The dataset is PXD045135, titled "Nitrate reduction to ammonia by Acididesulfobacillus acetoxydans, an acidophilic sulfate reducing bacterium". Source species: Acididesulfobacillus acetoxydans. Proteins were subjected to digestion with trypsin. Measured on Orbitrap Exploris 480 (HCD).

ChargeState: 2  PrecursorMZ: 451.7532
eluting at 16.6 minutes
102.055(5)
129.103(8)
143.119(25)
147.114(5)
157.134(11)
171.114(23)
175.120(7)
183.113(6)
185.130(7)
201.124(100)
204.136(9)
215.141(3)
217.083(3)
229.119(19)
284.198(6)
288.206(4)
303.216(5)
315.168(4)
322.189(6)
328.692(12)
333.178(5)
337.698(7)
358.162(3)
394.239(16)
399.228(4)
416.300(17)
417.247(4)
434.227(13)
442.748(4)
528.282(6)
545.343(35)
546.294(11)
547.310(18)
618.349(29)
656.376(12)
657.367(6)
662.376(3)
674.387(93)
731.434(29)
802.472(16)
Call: DLEELRK, very strong, 99%
Mods: none
Error: +5.5 ppm
Protein match: Probable glycine dehydrogenase (decarboxylating) subunit 2 (gcvPB, A0A8S0X104)
Position in protein: 198-204
Precursor neutral mass: 901.492 Da
Specificity: one end was not made by the enzyme
Fragment ions: 147.114 [y1], 303.216 [y2], 416.300 [y3], 545.343 [y4], 674.387 [y5], 337.698 [y5^2], 394.239 [y6^2], 229.119 [b2], 358.162 [b3], 129.103 [y1-H2O], 656.376 [y5-H2O], 328.692 [y5-H2O^2], 201.124 [a2], 442.748 [precursor-H2O^2], 528.282 [EELR internal], 102.055 [immonium E]